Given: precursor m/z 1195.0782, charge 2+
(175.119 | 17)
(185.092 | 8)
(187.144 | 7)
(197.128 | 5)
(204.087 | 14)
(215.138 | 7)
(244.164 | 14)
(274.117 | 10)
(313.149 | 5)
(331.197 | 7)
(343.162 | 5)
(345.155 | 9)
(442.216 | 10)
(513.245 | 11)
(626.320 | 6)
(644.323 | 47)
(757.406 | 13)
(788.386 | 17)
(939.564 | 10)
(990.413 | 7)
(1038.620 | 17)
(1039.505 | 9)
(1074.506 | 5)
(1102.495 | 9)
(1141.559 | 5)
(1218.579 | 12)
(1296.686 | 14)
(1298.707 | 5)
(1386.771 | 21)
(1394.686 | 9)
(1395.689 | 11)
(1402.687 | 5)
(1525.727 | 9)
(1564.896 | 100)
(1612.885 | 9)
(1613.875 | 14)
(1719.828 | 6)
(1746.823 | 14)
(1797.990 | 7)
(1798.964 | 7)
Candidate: SVSWALGYMLDQSGHLPSESPK, probability 90%
Modified residues: none
Chemical formula: C106H161N27O34S
Mass error: -0.1 ppm
Matched intensity: 25%
Bonds covered: 6 of 21
Protein: ATP-diphosphohydrolase 1 (ATPDase1, Q7YTA4)
Residues: 480-501
Taxon: Schistosoma mansoni
Residues whose order the peaks leave open: S1-Y8, L10-H15, P17-E19, P21-K22
Peak assignments: y2 at 244.164, y3 at 331.197, int SWA at 345.155, b5-H2O at 513.245, y6 at 644.323, y7 at 757.406, y13 at 1394.686, y13 M+1 at 1395.689, y14 at 1525.727

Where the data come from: Sample origin: Schistosoma mansoni. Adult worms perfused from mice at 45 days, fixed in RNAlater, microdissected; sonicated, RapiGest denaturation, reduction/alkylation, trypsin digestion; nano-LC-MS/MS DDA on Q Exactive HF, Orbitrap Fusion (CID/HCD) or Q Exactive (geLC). Experimental condition: material: male head; time: adult, 45 days after mouse infection; sex: male. The protein sample was treated with trypsin for digestion.